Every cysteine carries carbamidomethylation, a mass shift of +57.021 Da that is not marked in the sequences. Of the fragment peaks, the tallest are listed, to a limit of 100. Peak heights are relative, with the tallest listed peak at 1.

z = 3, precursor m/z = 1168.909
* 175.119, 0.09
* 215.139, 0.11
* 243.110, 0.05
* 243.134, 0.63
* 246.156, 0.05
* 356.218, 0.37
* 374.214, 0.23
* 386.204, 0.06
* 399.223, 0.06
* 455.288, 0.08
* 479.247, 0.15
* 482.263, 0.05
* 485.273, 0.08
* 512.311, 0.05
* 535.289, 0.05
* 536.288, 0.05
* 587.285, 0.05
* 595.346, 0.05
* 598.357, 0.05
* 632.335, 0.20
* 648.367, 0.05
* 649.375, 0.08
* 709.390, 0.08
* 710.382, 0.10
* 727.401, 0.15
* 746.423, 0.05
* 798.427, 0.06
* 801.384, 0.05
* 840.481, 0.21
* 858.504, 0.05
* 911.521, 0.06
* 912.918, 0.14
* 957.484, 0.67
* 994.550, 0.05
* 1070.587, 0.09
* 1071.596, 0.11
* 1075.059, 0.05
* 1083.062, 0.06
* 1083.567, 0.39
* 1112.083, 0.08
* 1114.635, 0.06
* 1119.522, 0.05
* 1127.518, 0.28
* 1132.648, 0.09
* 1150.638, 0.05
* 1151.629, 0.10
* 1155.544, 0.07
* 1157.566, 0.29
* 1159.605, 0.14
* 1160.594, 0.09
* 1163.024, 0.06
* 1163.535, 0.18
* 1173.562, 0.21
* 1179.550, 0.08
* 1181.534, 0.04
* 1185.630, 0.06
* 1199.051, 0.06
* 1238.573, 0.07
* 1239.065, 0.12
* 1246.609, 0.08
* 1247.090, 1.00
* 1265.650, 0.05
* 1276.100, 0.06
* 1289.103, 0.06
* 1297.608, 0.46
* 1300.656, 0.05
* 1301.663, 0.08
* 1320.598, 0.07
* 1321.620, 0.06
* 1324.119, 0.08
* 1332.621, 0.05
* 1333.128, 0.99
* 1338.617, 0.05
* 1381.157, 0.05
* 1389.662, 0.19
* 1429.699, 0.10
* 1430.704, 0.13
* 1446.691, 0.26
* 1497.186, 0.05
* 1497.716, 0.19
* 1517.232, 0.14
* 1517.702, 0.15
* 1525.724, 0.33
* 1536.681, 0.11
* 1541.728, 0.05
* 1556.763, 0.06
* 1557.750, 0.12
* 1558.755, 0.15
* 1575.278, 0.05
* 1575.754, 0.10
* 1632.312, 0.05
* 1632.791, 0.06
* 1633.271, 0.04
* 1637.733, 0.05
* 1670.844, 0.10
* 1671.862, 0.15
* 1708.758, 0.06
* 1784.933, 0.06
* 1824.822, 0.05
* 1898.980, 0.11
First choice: IEIVGTNIATPAAPAFNGAFGFGDTN[+0.9840]GGPRTDQAR (confidence 0.98)
Calculated mass: 3503.7070 Da
Bond coverage: 17 of 34
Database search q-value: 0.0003
Source protein: ALY protein (aly, Q68VB5)
Residues: 165-199
Neutral mass: 3503.705 Da
Peaks accounted for: 175.12 (y(1)), 215.14 (a(2)), 243.11 (internal NGA), 243.13 (b(2)), 246.16 (y(2)), 356.22 (b(3)), 374.21 (y(3)), 386.20 (internal GTNI), 399.22 (internal EIVG), 455.29 (b(4)), 479.25 (y(9)²⁺), 512.31 (b(5)), 587.29 (y(11)²⁺), 595.35 (b(6)-H2O), 709.39 (b(7)-H2O), 710.38 (b(7)-NH3), 727.40 (b(7)), 840.48 (b(8)), 911.52 (b(9)), 912.92 (y(18)²⁺), 957.48 (y(9)), 994.55 (b(10)-H2O), 1127.52 (y(22)²⁺), 1155.54 (y(11)-H2O), 1163.02 (y(23)²⁺), 1173.56 (y(11)), 1238.57 (y(25)-NH3²⁺), 1239.07 (y(25)-NH3²⁺ 13C), 1247.09 (y(25)²⁺), 1289.10 (y(26)-NH3²⁺), 1297.61 (y(26)²⁺), 1324.12 (y(27)-H2O²⁺), 1333.13 (y(27)²⁺), 1381.16 (y(28)-NH3²⁺), 1389.66 (y(28)²⁺), 1446.69 (y(29)²⁺), 1517.23 (y(31)-NH3²⁺), 1525.72 (y(31)²⁺), 1557.75 (b(32)-NH3²⁺), 1575.28 (y(32)²⁺), 1824.82 (y(18))

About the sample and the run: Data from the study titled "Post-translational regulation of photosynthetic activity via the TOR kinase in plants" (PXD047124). Source organism: Nicotiana benthamiana. Sample details: material: leaf. Proteins were proteolysed with trypsin. Peptides were fragmented with HCD and the spectra were recorded on Q Exactive.